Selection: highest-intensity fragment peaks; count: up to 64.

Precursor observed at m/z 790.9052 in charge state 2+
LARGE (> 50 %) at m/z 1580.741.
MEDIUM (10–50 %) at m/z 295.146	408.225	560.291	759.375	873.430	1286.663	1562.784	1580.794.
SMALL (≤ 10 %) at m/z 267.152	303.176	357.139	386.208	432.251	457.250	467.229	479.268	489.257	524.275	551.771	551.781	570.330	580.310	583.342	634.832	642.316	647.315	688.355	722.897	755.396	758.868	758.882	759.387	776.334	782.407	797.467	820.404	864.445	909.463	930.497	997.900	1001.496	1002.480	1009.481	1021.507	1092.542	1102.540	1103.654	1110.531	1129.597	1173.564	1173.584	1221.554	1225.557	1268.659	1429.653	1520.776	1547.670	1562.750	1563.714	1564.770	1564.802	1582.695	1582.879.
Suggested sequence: FFIATQNAQAWQR
Confidence in the match: confident
Chemical formula: C73H105N21O19
Calculated monoisotopic mass: 1579.7896 Da
Precursor error: +4.0 ppm
Share of listed intensity explained: 40%
Cleavages seen: 10 of 12
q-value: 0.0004
From protein: Tail fiber protein (A0A6M4B7C7)
Position in protein: 85-97
Specificity: one end was not made by the enzyme
Order not fixed by the main ion series: Q12-R13
Explained peaks:
303.176: y2
489.257: y3
560.291: y4
688.355: y5
759.387: y6
873.430: y7
1001.496: y8
1102.540: y9
551.771: y9²⁺
1173.584: y10
1286.663: y11
295.146: b2
408.225: b3
479.268: b4
580.310: b5
1021.507: b9
1092.542: b10
1268.659: y11-H2O
634.832: y11-H2O²⁺
267.152: a2
1580.794: parent

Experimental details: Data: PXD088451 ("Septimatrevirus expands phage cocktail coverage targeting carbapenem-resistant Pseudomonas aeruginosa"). The digesting enzyme was trypsin. Instrument: timsTOF HT.